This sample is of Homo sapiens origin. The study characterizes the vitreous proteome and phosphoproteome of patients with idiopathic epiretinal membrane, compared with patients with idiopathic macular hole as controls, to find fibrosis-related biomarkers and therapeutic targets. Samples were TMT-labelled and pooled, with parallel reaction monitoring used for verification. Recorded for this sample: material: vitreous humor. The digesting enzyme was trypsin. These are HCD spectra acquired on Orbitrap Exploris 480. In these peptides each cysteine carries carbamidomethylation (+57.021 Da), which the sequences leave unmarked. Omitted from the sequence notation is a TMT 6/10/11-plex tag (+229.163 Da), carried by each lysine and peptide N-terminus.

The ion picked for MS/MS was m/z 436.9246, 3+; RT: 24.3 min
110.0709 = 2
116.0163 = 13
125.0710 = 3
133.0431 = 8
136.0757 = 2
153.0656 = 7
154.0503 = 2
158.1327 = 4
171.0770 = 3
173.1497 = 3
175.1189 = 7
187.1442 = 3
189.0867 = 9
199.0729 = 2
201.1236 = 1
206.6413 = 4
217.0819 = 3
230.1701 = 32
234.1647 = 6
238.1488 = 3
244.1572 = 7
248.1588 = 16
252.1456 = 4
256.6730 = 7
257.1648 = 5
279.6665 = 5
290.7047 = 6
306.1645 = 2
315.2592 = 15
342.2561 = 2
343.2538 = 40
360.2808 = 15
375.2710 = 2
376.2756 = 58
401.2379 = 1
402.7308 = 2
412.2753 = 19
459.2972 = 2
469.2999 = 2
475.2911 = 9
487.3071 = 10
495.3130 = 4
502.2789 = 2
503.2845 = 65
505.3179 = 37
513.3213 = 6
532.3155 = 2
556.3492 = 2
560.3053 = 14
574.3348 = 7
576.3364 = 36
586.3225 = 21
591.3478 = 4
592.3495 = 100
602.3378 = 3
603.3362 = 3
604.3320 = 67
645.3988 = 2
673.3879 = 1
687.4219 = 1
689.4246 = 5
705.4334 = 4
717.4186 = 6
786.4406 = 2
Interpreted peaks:
376.2756 → y1 +K
505.3179 → y2 +E
592.3495 → y3 +S
705.4334 → y4 +L
343.2538 → b1 +I
503.2845 → b2 +C
604.3320 → b3 +T
717.4186 → b4 +L
487.3071 → y2-H2O
244.1572 → y2-H2O 2+
574.3348 → y3-H2O
687.4219 → y4-H2O
586.3225 → b3-H2O
786.4406 → b5-H2O
315.2592 → a1
475.2911 → a2
576.3364 → a3
689.4246 → a4
189.0867 → internal SE-CO
199.0729 → internal SE-H2O
201.1236 → internal LS
217.0819 → internal SE
133.0431 → immonium C(cam)
230.1701 → whole tag
Hits: {"ICTLSEK": "99%"}
Modifications: only the fixed ones
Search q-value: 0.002
From protein: Albumin (ALB, P02768)
Protein's organism: Homo sapiens
Specificity: one end was not made by the enzyme
Residues the ladder does not order: none